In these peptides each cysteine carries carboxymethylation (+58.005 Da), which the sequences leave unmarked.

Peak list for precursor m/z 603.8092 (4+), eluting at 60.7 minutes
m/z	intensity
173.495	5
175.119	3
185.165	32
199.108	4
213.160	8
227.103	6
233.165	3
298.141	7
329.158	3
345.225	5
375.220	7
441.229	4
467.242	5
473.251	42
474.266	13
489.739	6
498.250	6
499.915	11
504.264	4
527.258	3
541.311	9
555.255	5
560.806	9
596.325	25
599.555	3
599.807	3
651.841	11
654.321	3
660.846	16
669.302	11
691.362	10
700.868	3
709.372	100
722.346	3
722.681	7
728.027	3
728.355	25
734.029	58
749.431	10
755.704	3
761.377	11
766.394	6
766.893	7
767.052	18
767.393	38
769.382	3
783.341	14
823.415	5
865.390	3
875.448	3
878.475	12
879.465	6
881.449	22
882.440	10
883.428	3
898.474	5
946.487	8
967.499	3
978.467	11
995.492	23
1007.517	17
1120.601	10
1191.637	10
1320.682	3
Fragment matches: 175.119 = y1; 345.225 = y3; 474.266 = y4; 749.431 = y6; 375.220 = y6++; 878.475 = y7; 1007.517 = y8; 504.264 = y8++; 1120.601 = y9; 560.806 = y9++; 1191.637 = y10; 596.325 = y10++; 1320.682 = y11; 660.846 = y11++; 709.372 = y12++; 473.251 = y12+++; 766.394 = y13++; 823.415 = y14++; 734.029 = y19+++; 767.052 = y20+++; 213.160 = b2; 541.311 = b5; 881.449 = b8; 441.229 = b8++; 995.492 = b9; 498.250 = b9++; 651.841 = y11-H2O++; 978.467 = b9-NH3; 489.739 = b9-NH3++; 185.165 = a2; 967.499 = a9; 599.555 = p-NH3++++; 199.108 = internal-PE-CO; 227.103 = internal-PE; 298.141 = internal-PEA; 329.158 = internal-GRD; 599.807 = p-NH3++++ iso1; 766.893 = y13++ iso1; 767.393 = y20+++ iso1
Peptide candidates:
* LVGRDPENNPEALEEFKEVAR (99%)
Modified residues: none
Precursor mass error: -0.2 ppm
Matched intensity: 78%
Precursor neutral mass: 2411.208 Da
Order taken from the database: G3-D5, P6-E7, F16-K17, V19-A20

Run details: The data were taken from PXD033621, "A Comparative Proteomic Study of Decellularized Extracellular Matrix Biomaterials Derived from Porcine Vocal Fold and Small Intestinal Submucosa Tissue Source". Source organism: Sus scrofa. Sample conditions: material: vocal fold; treatment: native (not decellularized). Enzyme: trypsin. Instrument | Orbitrap Fusion.